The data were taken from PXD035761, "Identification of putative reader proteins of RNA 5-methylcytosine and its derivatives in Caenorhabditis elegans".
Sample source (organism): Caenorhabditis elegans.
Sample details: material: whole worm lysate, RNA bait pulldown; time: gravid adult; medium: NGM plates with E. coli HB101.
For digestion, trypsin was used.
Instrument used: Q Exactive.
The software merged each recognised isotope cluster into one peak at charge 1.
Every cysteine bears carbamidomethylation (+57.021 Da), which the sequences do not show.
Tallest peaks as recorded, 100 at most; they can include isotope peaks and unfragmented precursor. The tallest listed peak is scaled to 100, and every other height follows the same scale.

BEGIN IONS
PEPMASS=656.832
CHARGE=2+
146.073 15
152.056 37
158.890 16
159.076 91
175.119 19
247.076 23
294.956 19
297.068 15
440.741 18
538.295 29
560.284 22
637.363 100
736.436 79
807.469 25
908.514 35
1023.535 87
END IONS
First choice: SAMDTAVVSYLR
How sure: 99%
Modifications: none
Elemental formula: C56H93N15O19S
Theoretical neutral mass: 1311.6493 Da
Share of listed intensity explained: 77%
Bonds covered: 8 of 11
Precursor neutral mass: 1311.649 Da
Residues whose order the peaks leave open: S1-A2, S9-L11
Fragment ions: 175.119 (y1+), 538.295 (y4+), 637.363 (y5+), 736.436 (y6+), 807.469 (y7+), 908.514 (y8+), 1023.535 (y9+), 159.076 (b2+), 247.076 (MD internal)